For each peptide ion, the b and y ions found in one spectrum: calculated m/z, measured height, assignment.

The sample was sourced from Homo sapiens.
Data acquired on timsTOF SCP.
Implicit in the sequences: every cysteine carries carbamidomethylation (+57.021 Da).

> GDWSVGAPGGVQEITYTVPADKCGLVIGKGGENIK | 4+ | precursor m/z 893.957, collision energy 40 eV
260.197 100 (y2);
359.135 35 (b3);
373.214 60 (y7(2+));
401.725 46 (y8(2+));
446.167 41 (b4);
458.267 31 (y9(2+));
602.257 18 (b6);
617.325 37 (y6);
673.294 58 (b7);
794.430 24 (y15(2+));
802.442 24 (y8);
829.948 38 (y16(2+));
878.475 65 (y17(2+));
915.526 16 (y9);
983.458 43 (b11);
1014.594 61 (y10);
1110.588 25 (y21(2+));
1184.700 33 (y12)

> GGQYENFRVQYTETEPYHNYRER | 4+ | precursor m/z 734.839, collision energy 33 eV
243.109 95 (b3);
304.162 13 (y2);
406.172 54 (b4);
437.718 82 (y6(2+));
476.717 89 (b8(2+));
526.251 84 (b9(2+));
535.215 36 (b5);
567.776 95 (y8(2+));
590.281 83 (b10(2+));
649.258 45 (b6);
671.812 53 (b11(2+));
682.821 55 (y10(2+));
722.336 94 (b12(2+));
737.369 43 (y5);
747.342 77 (y11(2+));
796.326 39 (b7);
797.866 64 (y12(2+));
874.428 43 (y6);
879.398 100 (y13(2+));
901.903 31 (b15(2+));
952.427 71 (b8);
992.961 22 (y15(2+));
1051.496 15 (b9);
1134.544 51 (y8)

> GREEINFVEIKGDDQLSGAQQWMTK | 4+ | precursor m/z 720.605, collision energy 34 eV
248.160 47 (y2);
293.153 57 (b5(2+));
379.201 83 (y3);
411.202 49 (y6(2+));
423.709 48 (b7(2+));
446.721 75 (y7(2+));
472.215 89 (b4);
473.243 32 (b8(2+));
475.232 66 (y8(2+));
518.748 64 (y9(2+));
537.764 37 (b9(2+));
565.280 100 (y4);
575.290 43 (y10(2+));
585.299 84 (b5);
693.339 48 (y5);
699.342 57 (b6);
744.378 41 (b13(2+));
801.892 99 (b14(2+));
821.397 31 (y6);
846.410 39 (b7);
846.904 37 (y15(2+));
865.921 65 (b15(2+));
892.435 38 (y7);
922.463 40 (b16(2+));
945.479 52 (b8);
949.456 32 (y8);
967.967 37 (y17(2+));
994.490 15 (b18(2+));
1017.502 7 (y18(2+));
1030.008 39 (b19(2+));
1036.488 70 (y9);
1074.521 43 (b9);
1187.605 30 (b10)

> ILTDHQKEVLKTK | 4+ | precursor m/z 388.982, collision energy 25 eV
248.160 54 (y2);
359.229 79 (y6(2+));
376.255 100 (y3);
443.250 63 (b4);
487.306 64 (y8(2+));
489.340 15 (y4);
555.835 87 (y9(2+));
588.408 21 (y5);
663.872 50 (y11(2+));
717.451 7 (y6);
836.462 35 (b7);
845.545 18 (y7)

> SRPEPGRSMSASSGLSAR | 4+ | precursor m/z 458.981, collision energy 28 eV
333.188 74 (y3);
341.193 70 (b3);
390.709 64 (b7(2+));
446.272 42 (y4);
470.236 45 (b4);
503.294 34 (y5);
543.261 54 (b10(2+));
578.780 53 (b11(2+));
590.326 100 (y6);
605.304 82 (y12(2+));
677.358 39 (y7);
694.323 44 (b14(2+))